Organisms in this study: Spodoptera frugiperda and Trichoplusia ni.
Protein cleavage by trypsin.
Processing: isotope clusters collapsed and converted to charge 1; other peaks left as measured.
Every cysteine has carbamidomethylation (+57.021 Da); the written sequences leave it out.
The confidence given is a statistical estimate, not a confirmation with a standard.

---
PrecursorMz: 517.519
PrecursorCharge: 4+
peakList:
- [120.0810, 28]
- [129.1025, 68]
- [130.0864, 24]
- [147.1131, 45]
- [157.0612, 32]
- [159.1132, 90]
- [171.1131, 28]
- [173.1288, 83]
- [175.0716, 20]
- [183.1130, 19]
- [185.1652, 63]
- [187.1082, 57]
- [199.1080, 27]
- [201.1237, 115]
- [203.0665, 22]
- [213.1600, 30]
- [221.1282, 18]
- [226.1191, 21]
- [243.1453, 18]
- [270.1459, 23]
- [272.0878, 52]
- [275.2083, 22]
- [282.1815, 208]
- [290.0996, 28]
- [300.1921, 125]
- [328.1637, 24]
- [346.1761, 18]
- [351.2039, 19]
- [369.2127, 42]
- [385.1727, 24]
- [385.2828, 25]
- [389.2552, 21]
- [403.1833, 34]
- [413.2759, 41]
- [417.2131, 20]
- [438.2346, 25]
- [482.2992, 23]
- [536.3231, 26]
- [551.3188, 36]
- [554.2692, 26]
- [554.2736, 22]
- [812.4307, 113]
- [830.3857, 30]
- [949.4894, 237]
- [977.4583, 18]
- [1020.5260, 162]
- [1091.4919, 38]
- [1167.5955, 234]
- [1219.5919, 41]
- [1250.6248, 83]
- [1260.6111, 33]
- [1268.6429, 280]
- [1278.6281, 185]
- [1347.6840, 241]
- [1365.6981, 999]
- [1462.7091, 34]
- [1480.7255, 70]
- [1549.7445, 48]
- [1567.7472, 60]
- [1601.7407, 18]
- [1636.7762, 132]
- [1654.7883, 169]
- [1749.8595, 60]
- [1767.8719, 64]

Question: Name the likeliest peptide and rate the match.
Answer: LSVLSSDPTFAHEFFNKK
Probability: 0.99
Competing matches: none

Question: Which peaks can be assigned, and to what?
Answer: 120.0810 [F immonium]; 129.1025 [y1-H2O]; 130.0864 [y1-NH3]; 147.1131 [y1]; 157.0612 [internal SS-H2O]; 159.1132 [internal SV-CO]; 171.1131 [internal PT-CO]; 173.1288 [a2]; 175.0716 [internal SS]; 183.1130 [b2-H2O]; 185.1652 [internal VL-CO]; 187.1082 [internal SV]; 199.1080 [internal PT]; 201.1237 [b2]; 203.0665 [internal SD]; 213.1600 [internal VL]; 243.1453 [internal NK]; 272.0878 [internal SSD-H2O]; 275.2083 [y2]; 282.1815 [b3-H2O]; 290.0996 [internal SSD]; 300.1921 [b3]; 328.1637 [internal PTF-H2O]; 346.1761 [internal PTF]; 385.2828 [a4]; 389.2552 [y3]; 403.1833 [internal LSSD]; 413.2759 [b4]; 417.2131 [internal PTFA]; 482.2992 [b5-H2O]; 536.3231 [y4]; 554.2736 [internal PTFAH]; 812.4307 [y6]; 949.4894 [y7]; 1020.5260 [y8]; 1167.5955 [y9]; 1250.6248 [y10-H2O]; 1268.6429 [y10]; 1347.6840 [y11-H2O]; 1365.6981 [y11]; 1462.7091 [y12-H2O]; 1480.7255 [y12]; 1549.7445 [y13-H2O]; 1567.7472 [y13]; 1636.7762 [y14-H2O]; 1654.7883 [y14]; 1749.8595 [y15-H2O]; 1767.8719 [y15]

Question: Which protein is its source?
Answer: Engulfment and cell motility protein 1 (LOC113497273, A0A7E5VW33, Trichoplusia ni), residues 123 to 140.